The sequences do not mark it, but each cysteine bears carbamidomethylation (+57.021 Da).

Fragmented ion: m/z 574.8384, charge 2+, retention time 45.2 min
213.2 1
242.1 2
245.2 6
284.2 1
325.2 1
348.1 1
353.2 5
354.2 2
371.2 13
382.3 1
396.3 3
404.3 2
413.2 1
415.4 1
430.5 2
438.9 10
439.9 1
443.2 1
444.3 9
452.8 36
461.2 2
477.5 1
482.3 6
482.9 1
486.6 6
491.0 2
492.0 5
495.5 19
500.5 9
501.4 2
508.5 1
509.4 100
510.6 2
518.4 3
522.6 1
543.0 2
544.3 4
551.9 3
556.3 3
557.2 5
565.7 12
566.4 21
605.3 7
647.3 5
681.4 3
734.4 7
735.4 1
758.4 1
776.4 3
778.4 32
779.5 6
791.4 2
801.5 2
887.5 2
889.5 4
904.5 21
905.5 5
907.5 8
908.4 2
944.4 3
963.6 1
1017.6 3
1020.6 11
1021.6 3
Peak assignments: 245.2: y2; 353.2: b3-H2O; 371.2: b3; 452.8: b8 2+; 509.4: b9 2+; 544.3: y5; 565.7: prec-H2O 2+; 605.3: b5; 681.4: y6; 734.4: b6; 735.4: b6 isotope; 778.4: y7; 779.5: y7 isotope; 889.5: y8-H2O; 904.5: b8; 905.5: b8 isotope; 907.5: y8; 908.4: y8 isotope; 1017.6: b9; 1020.6: y9; 1021.6: y9 isotope
Suggested sequence: KLEPHEGLLL
ID confidence: firm
Also possible: none close
PTMs: none
Molecular formula: C53H89N13O15
Monoisotopic mass: 1147.6601 Da
From protein: Amino acid transporter heavy chain SLC3A2 (SLC3A2, P08195)
Species: Homo sapiens
Neutral mass: 1147.662 Da
Residues the ladder does not order: G7-L8

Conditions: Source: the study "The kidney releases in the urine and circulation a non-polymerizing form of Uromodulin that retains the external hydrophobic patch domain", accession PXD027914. The analysed material came from Homo sapiens. The digesting enzyme was chymotrypsin. Peptide fragmentation: CID. Fragment tolerance: 0.5 m/z.